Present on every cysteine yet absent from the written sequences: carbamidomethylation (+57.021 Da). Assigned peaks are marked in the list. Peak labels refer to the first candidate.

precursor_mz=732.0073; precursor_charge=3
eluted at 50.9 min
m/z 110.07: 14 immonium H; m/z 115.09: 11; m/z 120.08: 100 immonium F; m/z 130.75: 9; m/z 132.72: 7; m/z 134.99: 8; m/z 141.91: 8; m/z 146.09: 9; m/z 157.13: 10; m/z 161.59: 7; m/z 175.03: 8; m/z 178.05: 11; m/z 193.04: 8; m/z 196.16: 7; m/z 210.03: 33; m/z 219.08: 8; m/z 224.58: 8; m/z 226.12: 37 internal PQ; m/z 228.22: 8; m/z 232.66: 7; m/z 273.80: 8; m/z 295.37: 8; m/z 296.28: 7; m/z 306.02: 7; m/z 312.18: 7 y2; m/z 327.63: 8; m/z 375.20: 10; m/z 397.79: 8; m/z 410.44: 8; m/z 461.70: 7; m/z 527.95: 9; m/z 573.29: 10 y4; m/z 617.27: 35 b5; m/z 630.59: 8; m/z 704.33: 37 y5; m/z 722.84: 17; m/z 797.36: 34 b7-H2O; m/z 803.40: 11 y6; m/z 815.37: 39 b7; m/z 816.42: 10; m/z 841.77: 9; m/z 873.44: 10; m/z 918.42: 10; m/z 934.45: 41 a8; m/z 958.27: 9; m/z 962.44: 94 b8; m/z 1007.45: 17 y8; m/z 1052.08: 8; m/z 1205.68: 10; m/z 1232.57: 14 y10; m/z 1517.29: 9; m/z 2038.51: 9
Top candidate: RAEMEPTFPQGM(ox)VMFNHR [fairly high, 90%]
Modifications: oxidation on M12
Calculated monoisotopic mass: 2192.9918 Da
Matched intensity: 58%
Backbone bonds with an ion: 8 of 17
From protein: Zinc finger protein 281 (ZNF281, Q9Y2X9)
Position in protein: 39-56
Taxon: Homo sapiens
Observed mass: 2193.000 Da
Order not shown by the fragments: R1-E5, P6-T7, P9-Q10, G11-M12, F15-N16, H17-R18

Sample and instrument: The biological source of the sample is Homo sapiens. Sample conditions: strain: U2OS; material: cells; method: Q Exactive HF; fraction: F4. Enzyme used for proteolysis: trypsin. These are HCD spectra.